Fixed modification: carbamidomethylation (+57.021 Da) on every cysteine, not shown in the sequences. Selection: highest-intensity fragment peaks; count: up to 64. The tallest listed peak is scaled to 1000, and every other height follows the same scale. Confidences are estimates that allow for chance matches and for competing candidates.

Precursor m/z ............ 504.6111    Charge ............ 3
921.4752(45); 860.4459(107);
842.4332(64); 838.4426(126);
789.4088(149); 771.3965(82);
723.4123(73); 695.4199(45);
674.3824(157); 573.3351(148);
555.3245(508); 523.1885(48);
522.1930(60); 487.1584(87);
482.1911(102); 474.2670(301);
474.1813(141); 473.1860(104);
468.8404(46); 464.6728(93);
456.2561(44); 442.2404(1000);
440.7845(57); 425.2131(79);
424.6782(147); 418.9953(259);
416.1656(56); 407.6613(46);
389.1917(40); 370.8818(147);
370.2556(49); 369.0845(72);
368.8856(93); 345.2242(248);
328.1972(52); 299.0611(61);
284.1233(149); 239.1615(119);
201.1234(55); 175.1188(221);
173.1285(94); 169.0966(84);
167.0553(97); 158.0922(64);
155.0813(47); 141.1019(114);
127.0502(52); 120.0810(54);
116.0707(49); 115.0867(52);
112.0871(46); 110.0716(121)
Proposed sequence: RGIDLPADTVEGLR, probability 0.99
Formula: C64H110N20O22; Mass error: +0.7 ppm; Matched intensity: 64%; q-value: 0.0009; Taxon: Rattus norvegicus; Order not fixed by the main ion series: R1-D4, G12-L13
Interpreted peaks: 112.0871 = Imm-R-17, 141.1019 = internal-PA-28, 158.0922 = y1-17, 169.0966 = internal-PA, 173.1285 = internal-TV-28, 175.1188 = y1, 201.1234 = internal-TV, 284.1233 = internal-PAD, 328.1972 = y3-17, 345.2242 = y3, 425.2131 = b4-17, 442.2404 = b4, 456.2561 = y4-18, 474.2670 = y4, 555.3245 = b5, 573.3351 = y5, 674.3824 = y6, 695.4199 = a7, 723.4123 = b7, 771.3965 = y7-18, 789.4088 = y7, 838.4426 = b8, 842.4332 = y8-18, 860.4459 = y8, 921.4752 = b9-18

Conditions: The specimen is from Rattus norvegicus. Recorded for this sample: method: nanoLC-MS/MS, data-dependent acquisition, label-free. Digestion: trypsin.